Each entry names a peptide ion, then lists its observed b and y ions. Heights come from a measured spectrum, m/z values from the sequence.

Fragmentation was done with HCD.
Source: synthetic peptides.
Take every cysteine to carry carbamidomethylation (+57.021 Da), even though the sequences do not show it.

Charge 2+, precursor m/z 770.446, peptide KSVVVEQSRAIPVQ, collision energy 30
147.0764; 25% (y1)
216.1343; 3% (b2)
246.1448; 4% (y2)
315.2027; 6% (b3)
343.1976; 55% (y3)
414.2711; 10% (b4)
456.2816; 1% (y4)
507.2906; 1% (b9++)
513.3395; 8% (b5)
542.8091; 4% (b10++)
599.3511; 15% (b11++)
647.8775; 5% (b12++)
683.4199; 6% (y6)
697.4117; 16% (b13++)
770.4407; 100% (b7)
898.5105; 9% (y8)
1013.5738; 1% (b9)
1027.5531; 19% (y9)
1084.6110; 2% (b10)
1126.6215; 20% (y10)
1197.6949; 45% (b11)
1225.6899; 13% (y11)
1324.7583; 5% (y12)
1393.8162; 3% (b13)
1411.7904; 7% (y13)

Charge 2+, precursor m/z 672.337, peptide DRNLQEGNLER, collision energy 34
175.1190; 50% (y1)
272.1353; 9% (b2)
499.2623; 5% (b4)
588.3100; 27% (y5)
614.8233; 100% (y10++)
627.3209; 9% (b5)
717.3526; 18% (y6)
756.3635; 14% (b6)
813.3849; 9% (b7)
845.4112; 14% (y7)
927.4279; 18% (b8)
958.4952; 14% (y8)
1040.5120; 5% (b9)
1072.5382; 18% (y9)
1169.5546; 23% (b10)

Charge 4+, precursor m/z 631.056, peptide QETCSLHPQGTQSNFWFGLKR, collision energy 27
175.1190; 17% (y1)
258.1085; 17% (b2)
310.6976; 17% (y5++)
359.1561; 8% (b3)
403.7372; 21% (y6++)
473.3195; 46% (y4)
477.2714; 21% (y7++)
555.9547; 67% (y14+++)
577.8089; 8% (y9++)
601.6411; 29% (y15+++)
620.3879; 100% (y5)
639.3357; 21% (y16+++)
641.8382; 4% (y10++)
668.3464; 96% (y17+++)
719.3029; 8% (b6)
720.8727; 12% (y12++)
721.6899; 79% (y18+++)
755.3725; 83% (y19+++)
784.8416; 4% (b14++)
798.3867; 8% (y20+++)
806.4672; 46% (y6)
833.4285; 62% (y14++)
856.3618; 4% (b7)
858.3757; 8% (b15++)
901.9579; 8% (y15++)
953.5356; 12% (y7)

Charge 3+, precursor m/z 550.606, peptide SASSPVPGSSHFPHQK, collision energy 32
147.1128; 3% (y1)
159.0764; 21% (b2)
246.1084; 4% (b3)
275.1714; 4% (y2)
333.1405; 1% (b4)
412.2303; 3% (y3)
484.2408; 2% (y8++)
509.2831; 17% (y4)
512.7516; 3% (y9++)
561.2780; 100% (y10++)
610.8122; 6% (y11++)
656.3515; 5% (y5)
659.3386; 8% (y12++)
702.8546; 3% (y13++)
746.3706; 3% (y14++)
793.4104; 2% (y6)
880.4424; 2% (y7)
967.4744; 1% (y8)
1024.4958; 4% (y9)
1121.5487; 38% (y10)
1220.6171; 1% (y11)

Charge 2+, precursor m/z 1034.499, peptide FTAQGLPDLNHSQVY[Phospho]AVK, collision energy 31
147.1128; 12% (y1)
246.1812; 9% (y2)
249.1234; 14% (b2)
317.2183; 8% (y3)
448.2191; 7% (b4)
505.2405; 13% (b5)
560.2480; 20% (y4)
618.3246; 12% (b6)
619.8001; 4% (y10++)
659.3164; 7% (y5)
725.8400; 51% (y12++)
782.3820; 9% (y13++)
787.3750; 2% (y6)
810.8927; 13% (y14++)
874.4070; 26% (y7)
876.3931; 4% (b15++)
910.4406; 14% (y16++)
960.9644; 7% (y17++)
1011.4659; 19% (y8)
1125.5089; 13% (y9)
1194.5902; 2% (b11)
1238.5929; 17% (y10)
1353.6199; 7% (y11)
1409.6808; 3% (b13)
1450.6726; 100% (y12)
1508.7493; 3% (b14)
1620.7782; 11% (y14)

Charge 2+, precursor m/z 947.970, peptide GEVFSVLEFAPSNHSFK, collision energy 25
286.1397; 22% (b3)
381.2133; 9% (y3)
433.2082; 9% (b4)
520.2402; 13% (b5)
619.3086; 26% (b6)
731.8699; 17% (y13++)
732.3926; 13% (b7)
805.4041; 13% (y14++)
816.3999; 100% (y7)
854.9383; 13% (y15++)
861.4352; 17% (b8)
887.4370; 61% (y8)
1008.5037; 17% (b9)
1034.5054; 61% (y9)
1079.5408; 17% (b10)
1163.5480; 74% (y10)
1263.6256; 9% (b12)
1276.6321; 74% (y11)
1375.7004; 13% (y12)
1462.7325; 17% (y13)

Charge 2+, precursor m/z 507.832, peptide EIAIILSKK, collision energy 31
243.1339; 49% (b2)
314.1711; 36% (b3)
351.2496; 11% (y6++)
386.7682; 16% (y7++)
427.2551; 14% (b4)
443.3102; 13% (y8++)
475.3239; 36% (y4)
588.4079; 100% (y5)
701.4920; 36% (y6)
772.5291; 92% (y7)

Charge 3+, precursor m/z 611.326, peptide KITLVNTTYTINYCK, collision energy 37
147.1128; 15% (y1)
242.1863; 10% (b2)
307.1435; 100% (y2)
343.2340; 12% (b3)
385.7422; 4% (b7++)
456.3181; 38% (b4)
470.2068; 56% (y3)
555.3865; 48% (b5)
584.2497; 88% (y4)
669.4294; 24% (b6)
697.3338; 54% (y5)
770.4771; 8% (b7)
798.3815; 70% (y6)
871.5247; 11% (b8)
961.4448; 50% (y7)
1062.4924; 8% (y8)

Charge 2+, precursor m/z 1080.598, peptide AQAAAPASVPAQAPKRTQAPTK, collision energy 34
147.1128; 2% (y1)
200.1030; 24% (b2)
248.1605; 2% (y2)
271.1401; 37% (b3)
342.1772; 36% (b4)
345.2133; 14% (y3)
413.2143; 17% (b5)
416.2504; 7% (y4)
510.2671; 7% (b6)
581.3042; 4% (b7)
668.3362; 3% (b8)
697.3992; 23% (y13++)
746.9333; 3% (y14++)
767.4046; 5% (b9)
790.4493; 5% (y15++)
801.4577; 4% (y7)
874.4943; 45% (y17++)
910.0129; 15% (y18++)
945.5314; 5% (y19++)
981.0500; 4% (y20++)
1026.6055; 18% (y9)
1097.6426; 12% (y10)
1225.7012; 3% (y11)
1296.7383; 3% (y12)
1393.7910; 100% (y13)
1492.8595; 5% (y14)
1579.8915; 8% (y15)
1650.9286; 3% (y16)
1747.9813; 36% (y17)
1819.0184; 3% (y18)

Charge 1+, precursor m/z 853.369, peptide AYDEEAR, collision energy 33
175.1190; 55% (y1)
235.1077; 8% (b2)
246.1561; 75% (y2)
350.1347; 23% (b3)
375.1987; 27% (y3)
479.1772; 12% (b4)
504.2412; 100% (y4)
608.2198; 11% (b5)
619.2682; 9% (y5)
679.2570; 5% (b6)

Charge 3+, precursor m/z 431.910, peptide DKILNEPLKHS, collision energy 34
106.0499; 30% (y1)
243.1088; 100% (y2)
244.1292; 43% (b2)
291.1739; 49% (y5++)
292.6738; 3% (b5++)
355.6952; 1% (y6++)
357.2133; 40% (b3)
371.2037; 32% (y3)
412.7167; 12% (y7++)
462.2635; 8% (b8++)
469.2587; 32% (y8++)
470.2973; 19% (b4)
484.2878; 17% (y4)
525.8007; 23% (y9++)
526.3110; 11% (b9++)
581.3406; 83% (y5)
584.3402; 11% (b5)
594.8404; 2% (b10++)
710.3832; 6% (y6)
713.3828; 6% (b6)
824.4261; 18% (y7)
937.5101; 6% (y8)

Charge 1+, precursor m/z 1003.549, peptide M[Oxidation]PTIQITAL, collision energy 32
203.1390; 8% (y2)
245.0954; 100% (b2)
304.1867; 4% (y3)
346.1431; 46% (b3)
417.2708; 3% (y4)
459.2272; 44% (b4)
545.3293; 6% (y5)
587.2858; 86% (b5)
700.3698; 28% (b6)
801.4175; 8% (b7)